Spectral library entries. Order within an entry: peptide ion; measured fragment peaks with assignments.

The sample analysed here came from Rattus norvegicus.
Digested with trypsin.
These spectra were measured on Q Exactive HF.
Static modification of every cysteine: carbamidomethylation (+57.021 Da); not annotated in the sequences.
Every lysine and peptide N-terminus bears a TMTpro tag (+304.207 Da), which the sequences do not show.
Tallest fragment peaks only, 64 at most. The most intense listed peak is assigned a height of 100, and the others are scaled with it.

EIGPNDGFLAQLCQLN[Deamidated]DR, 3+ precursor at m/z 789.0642
m=110.071;h=12
m=120.081;h=86 immonium F
m=136.076;h=8
m=159.092;h=6
m=169.133;h=7
m=175.119;h=31 y1+
m=197.128;h=8
m=200.103;h=7 internal AQ
m=212.103;h=6 internal PN
m=230.170;h=7
m=273.119;h=6 y2-NH3+
m=290.146;h=87 y2+
m=305.214;h=10 whole tag
m=323.225;h=8
m=327.130;h=8 internal PND
m=348.257;h=6
m=351.716;h=7
m=367.125;h=9
m=384.151;h=15 internal GPND
m=405.173;h=26 y3+
m=418.298;h=10
m=434.257;h=34 b1+
m=451.320;h=20
m=518.257;h=11 y4+
m=519.346;h=5 a2+
m=547.341;h=43 b2+
m=555.357;h=14
m=561.263;h=33
m=580.363;h=8
m=586.352;h=14 b3-H2O+
m=604.362;h=58 b3+
m=646.315;h=10 y5+
m=651.401;h=7
m=675.418;h=7
m=702.426;h=21
m=738.432;h=14
m=806.346;h=40 y6+
m=815.458;h=15 b5+
m=851.516;h=10
m=912.562;h=11
m=919.430;h=32 y7+
m=930.485;h=30 b6+
m=970.481;h=9 b7-NH3+
m=983.600;h=10
m=987.506;h=100 b7+
m=1029.476;h=6 y8-H2O+
m=1030.463;h=12 y8-NH3+
m=1047.489;h=24 y8+
m=1047.635;h=14
m=1056.651;h=7
m=1066.636;h=34
m=1084.647;h=6
m=1089.558;h=8
m=1106.580;h=16 a8+
m=1116.559;h=5 b8-H2O+
m=1118.526;h=43 y9+
m=1134.575;h=50 b8+
m=1231.610;h=19 y10+
m=1247.655;h=7 b9+
m=1318.752;h=7
m=1419.833;h=6
m=1477.867;h=21
m=1958.885;h=11
m=2363.931;h=7
Reliability: 99%